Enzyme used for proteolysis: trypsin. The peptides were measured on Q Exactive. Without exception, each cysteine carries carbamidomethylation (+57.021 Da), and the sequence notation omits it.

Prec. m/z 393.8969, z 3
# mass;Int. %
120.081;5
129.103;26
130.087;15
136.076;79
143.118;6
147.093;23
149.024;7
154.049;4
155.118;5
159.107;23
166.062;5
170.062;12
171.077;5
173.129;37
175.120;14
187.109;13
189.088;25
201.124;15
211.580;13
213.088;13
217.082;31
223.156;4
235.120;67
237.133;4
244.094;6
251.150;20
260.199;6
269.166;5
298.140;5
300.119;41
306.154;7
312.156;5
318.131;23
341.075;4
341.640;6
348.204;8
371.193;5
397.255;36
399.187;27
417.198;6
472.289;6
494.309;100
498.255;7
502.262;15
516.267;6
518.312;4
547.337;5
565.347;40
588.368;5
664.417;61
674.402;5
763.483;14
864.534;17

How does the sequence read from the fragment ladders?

Precursor m/z 393.8969 at 3+ works out to 1178.669 Da neutral mass.

Beginning at water plus a proton (19.018), read the y ions from the C-terminus:
y2 260.199: +241.181 = a gap that may be K + L/I (this step gives no order)
y3 397.255: +137.056 = H
y4 494.309: +97.054 = P
y5 565.347: +71.038 = A
y6 664.417: +99.070 = V
y7 763.483: +99.066 = V
y8 864.534: +101.051 = T
Delta (MH+ - last y): 315.14 = a gap of unknown composition

b fragments, read from the N-terminus, starting with one proton (1.007):
b2 187.109: +186.102 = a gap that may be S + V (this step gives no order)
b4 417.198: +230.089 = a gap that may be E + T, or M + V (this step gives no order)
b5 516.267: +99.069 = V

Across the two ladders, b 187.109 to the complement of y 864.534: 129.04 = E

That gives [gap 186.102]ETVVAPH[gap 241.181]; these steps do not settle the rest.

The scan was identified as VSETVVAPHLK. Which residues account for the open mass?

VS accounts for the 186.102 gap (calc. 186.100).
LK accounts for the 241.181 gap (calc. 241.179).
Peptide mass: 1178.666 Da (calculated).

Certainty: 0.99
Fragment matches:
y4 494.309
y6 664.417
int(SET-18) 300.119
y5 565.347
y3 397.255
b4-18 399.187
y1-18 129.103
int(SET) 318.131
y8 864.534
y1-17 130.087
y7 763.483
b2 187.109
int(PHL) 348.204
b5-18 498.255
int(APH) 306.154
b5 516.267
b4 417.198
y2 260.199
b3-18 298.140